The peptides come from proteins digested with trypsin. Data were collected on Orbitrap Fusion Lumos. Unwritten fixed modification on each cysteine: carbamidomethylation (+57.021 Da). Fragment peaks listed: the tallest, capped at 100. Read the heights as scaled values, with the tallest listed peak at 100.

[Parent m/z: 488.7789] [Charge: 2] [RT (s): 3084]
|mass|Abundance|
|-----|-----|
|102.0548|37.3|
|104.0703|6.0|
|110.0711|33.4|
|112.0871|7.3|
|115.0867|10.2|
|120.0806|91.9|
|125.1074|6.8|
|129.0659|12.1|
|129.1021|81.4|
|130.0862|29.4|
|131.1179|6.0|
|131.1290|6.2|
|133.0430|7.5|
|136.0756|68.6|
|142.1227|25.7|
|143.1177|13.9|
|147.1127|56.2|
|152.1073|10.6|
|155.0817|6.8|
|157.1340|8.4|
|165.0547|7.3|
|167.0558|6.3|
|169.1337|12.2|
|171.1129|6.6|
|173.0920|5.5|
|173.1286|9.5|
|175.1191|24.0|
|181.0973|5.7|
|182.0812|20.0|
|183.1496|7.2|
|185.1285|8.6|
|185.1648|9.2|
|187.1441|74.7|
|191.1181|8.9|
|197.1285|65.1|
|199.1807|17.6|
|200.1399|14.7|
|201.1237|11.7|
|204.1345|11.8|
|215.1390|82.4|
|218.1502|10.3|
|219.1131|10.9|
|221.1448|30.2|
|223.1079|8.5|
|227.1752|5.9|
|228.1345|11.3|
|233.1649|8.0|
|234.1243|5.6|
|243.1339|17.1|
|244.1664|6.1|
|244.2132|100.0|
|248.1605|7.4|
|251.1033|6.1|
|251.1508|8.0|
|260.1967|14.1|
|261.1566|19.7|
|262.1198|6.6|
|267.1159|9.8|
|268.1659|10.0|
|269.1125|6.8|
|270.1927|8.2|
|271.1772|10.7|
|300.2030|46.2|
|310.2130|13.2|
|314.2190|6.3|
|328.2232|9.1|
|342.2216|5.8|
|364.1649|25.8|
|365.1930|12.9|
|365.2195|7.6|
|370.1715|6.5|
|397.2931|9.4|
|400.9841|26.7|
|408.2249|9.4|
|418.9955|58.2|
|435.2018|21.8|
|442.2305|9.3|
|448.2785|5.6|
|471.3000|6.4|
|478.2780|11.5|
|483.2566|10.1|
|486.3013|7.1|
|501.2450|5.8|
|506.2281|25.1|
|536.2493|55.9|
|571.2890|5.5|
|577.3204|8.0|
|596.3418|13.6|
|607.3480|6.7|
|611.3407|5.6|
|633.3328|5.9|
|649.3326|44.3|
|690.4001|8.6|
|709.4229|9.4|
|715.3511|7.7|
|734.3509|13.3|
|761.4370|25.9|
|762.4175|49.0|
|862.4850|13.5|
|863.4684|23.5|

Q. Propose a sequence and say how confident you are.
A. {"LTLLTACGK": 0.99}

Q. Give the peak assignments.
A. {"215.1390": "b2", "129.1021": "y1-H2O", "187.1441": "a2", "197.1285": "b2-H2O", "147.1127": "y1", "536.2493": "y5", "762.4175": "y7", "649.3326": "y6", "130.0862": "y1-NH3", "364.1649": "y3", "863.4684": "y8", "435.2018": "y4", "310.2130": "b3-H2O", "204.1345": "y2", "328.2232": "b3", "133.0430": "imm(C(cam))"}

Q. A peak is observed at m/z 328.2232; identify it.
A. For m/z 328.2232, the assignment is b3: the first 3 residues (LTL), charge 1+.

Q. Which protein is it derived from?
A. Adaptor protein (AP) family protein (EHI_058450, C4M5F2), residues 512 to 520.